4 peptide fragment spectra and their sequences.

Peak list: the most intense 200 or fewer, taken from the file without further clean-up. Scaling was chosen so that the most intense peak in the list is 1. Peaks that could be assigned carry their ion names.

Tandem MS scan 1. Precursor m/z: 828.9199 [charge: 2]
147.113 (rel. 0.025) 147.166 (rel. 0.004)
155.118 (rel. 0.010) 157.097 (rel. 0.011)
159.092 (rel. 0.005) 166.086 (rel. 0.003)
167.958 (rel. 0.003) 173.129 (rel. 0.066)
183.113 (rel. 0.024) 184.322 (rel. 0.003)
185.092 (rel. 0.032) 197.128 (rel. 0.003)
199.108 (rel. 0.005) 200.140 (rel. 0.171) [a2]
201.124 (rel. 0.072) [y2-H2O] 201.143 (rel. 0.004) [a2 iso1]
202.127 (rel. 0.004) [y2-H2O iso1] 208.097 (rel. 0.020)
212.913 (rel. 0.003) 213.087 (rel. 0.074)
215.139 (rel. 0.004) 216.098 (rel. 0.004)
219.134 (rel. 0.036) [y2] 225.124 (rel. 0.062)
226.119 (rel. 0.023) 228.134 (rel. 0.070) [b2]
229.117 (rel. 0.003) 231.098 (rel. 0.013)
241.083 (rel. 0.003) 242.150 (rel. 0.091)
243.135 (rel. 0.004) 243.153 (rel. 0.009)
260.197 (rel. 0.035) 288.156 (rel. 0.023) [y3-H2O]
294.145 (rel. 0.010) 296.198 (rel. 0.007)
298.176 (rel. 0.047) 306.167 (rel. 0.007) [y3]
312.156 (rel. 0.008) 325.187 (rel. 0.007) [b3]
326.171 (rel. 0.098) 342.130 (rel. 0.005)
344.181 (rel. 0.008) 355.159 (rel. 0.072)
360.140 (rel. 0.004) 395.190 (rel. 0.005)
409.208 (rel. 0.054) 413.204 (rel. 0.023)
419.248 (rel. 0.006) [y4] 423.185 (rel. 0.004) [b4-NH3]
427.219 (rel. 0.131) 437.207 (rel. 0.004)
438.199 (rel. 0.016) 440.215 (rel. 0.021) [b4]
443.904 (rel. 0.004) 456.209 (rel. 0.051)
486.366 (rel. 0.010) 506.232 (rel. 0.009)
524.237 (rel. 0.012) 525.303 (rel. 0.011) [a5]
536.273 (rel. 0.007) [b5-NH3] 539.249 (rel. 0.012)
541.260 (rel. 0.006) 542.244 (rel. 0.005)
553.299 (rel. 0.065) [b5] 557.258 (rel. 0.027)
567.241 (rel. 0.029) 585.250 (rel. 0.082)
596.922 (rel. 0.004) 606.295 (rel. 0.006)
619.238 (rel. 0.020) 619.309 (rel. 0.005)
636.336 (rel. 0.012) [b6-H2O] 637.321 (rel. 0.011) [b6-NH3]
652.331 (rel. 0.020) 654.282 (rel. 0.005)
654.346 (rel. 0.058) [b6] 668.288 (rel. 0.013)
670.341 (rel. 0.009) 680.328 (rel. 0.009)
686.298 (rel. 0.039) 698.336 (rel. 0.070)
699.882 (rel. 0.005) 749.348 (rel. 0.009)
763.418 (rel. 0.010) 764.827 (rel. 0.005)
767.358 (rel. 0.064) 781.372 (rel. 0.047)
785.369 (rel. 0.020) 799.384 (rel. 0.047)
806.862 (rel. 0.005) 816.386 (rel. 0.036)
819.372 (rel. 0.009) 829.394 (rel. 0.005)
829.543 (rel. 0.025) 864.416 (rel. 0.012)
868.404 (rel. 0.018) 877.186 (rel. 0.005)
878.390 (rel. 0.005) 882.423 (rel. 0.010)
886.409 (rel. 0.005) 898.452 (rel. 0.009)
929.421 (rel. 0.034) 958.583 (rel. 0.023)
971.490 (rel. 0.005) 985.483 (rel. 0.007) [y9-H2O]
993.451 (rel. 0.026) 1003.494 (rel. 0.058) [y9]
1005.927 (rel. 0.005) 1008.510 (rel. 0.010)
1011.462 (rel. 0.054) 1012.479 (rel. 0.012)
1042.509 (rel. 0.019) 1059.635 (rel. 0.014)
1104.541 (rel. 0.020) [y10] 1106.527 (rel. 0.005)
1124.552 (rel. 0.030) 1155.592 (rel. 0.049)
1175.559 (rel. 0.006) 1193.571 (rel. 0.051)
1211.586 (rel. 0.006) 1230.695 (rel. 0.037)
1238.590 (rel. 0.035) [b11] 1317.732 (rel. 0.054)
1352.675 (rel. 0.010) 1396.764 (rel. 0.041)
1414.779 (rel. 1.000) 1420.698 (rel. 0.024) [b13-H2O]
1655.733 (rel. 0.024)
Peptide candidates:
  NLPDITPQETEISLS, highly likely
Stretches of unproven order: N1-L2, P7-E11, L14-S15

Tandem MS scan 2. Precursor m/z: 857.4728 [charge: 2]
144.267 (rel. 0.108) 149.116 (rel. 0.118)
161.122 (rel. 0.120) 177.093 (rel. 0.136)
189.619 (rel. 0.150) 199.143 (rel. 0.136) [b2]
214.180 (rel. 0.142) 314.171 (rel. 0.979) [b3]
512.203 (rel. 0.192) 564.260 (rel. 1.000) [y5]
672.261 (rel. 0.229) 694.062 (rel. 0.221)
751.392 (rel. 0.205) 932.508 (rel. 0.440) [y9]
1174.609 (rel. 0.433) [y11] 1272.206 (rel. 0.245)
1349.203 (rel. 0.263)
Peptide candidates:
  VVDLLNQAALITNDSK, highly likely
Stretches of unproven order: N6-Q7, A8-I11, T12-K16

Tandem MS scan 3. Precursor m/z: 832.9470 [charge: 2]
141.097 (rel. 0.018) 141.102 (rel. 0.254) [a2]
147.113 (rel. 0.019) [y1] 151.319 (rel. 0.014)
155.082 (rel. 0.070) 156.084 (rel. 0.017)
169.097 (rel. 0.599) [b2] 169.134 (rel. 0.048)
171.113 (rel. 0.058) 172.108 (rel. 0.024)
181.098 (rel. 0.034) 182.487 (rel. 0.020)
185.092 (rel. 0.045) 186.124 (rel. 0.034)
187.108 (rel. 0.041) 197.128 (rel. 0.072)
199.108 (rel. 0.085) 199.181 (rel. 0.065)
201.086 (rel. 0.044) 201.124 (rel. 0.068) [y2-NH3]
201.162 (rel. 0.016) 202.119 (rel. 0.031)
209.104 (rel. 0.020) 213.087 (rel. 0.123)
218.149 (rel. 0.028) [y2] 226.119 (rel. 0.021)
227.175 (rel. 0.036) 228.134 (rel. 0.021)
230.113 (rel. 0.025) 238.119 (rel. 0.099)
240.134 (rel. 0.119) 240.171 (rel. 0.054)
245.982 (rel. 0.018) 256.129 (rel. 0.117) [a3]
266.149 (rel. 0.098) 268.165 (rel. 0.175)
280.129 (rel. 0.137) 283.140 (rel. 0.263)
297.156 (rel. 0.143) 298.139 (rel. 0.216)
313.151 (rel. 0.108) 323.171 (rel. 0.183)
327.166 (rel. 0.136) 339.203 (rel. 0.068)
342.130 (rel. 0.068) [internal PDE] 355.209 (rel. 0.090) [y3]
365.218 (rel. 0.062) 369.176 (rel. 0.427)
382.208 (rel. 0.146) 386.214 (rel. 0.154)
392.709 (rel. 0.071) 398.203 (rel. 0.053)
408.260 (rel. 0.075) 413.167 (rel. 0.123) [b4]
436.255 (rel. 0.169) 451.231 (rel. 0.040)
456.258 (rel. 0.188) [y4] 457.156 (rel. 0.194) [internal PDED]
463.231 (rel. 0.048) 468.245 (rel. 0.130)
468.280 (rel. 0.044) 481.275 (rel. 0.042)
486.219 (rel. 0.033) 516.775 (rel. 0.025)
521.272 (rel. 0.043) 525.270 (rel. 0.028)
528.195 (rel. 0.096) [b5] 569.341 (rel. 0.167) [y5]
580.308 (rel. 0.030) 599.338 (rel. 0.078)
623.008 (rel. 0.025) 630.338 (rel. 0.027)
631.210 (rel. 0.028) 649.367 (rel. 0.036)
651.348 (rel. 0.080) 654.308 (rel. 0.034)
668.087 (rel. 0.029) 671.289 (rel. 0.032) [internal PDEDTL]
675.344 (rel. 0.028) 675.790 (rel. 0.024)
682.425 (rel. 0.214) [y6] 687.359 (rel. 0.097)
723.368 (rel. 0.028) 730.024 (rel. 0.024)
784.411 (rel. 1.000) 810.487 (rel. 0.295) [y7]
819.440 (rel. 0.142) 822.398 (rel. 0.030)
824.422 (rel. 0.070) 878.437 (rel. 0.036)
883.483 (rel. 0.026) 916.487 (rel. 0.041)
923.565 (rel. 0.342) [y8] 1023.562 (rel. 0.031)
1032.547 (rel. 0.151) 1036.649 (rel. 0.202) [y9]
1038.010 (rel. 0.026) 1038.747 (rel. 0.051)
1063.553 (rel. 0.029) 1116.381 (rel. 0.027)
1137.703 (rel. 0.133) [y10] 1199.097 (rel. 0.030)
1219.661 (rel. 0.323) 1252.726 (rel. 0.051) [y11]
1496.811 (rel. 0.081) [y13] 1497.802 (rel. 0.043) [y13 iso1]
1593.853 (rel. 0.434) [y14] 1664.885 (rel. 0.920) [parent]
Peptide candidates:
  APDEDTLIQLLTHAK, highly likely
  APEDDTLIQLLTHAK, less likely
Stretches of unproven order: D3-E4

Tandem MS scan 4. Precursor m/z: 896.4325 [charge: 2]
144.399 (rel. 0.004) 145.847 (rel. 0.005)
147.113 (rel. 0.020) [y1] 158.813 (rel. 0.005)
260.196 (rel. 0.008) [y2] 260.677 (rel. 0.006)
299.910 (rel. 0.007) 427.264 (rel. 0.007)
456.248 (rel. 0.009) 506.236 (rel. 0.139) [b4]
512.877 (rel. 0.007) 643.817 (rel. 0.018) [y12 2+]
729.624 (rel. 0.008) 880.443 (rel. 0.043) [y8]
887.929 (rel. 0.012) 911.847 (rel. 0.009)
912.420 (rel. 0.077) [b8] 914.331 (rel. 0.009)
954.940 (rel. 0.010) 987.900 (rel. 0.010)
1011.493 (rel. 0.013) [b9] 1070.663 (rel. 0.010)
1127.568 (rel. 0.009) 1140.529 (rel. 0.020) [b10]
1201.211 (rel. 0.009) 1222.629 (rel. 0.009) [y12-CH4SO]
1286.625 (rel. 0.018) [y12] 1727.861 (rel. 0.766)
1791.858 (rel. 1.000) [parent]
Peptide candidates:
  [Acetyl]-SYGRPPPDVEGM[Oxidation]TSLK, highly likely
Stretches of unproven order: S1-R4, P5-D8, G11-S14

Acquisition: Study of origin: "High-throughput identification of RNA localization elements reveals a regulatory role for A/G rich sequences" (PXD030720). The specimen is from Mus musculus. The study identifies RNA sequence elements in mouse 3′ UTRs that direct transcripts to neurites, using a massively parallel reporter assay in neuronal cell lines. Proteins binding the identified localization elements were found by pull-down with desthiobiotinylated RNA probes from lysates of differentiated CAD or N2a cells, followed by LC-MS/MS. The protein sample was treated with trypsin for digestion. Mass spectrometer: Q Exactive HF. Fragment peaks have been charge-reduced to 1+ wherever their charge could be determined.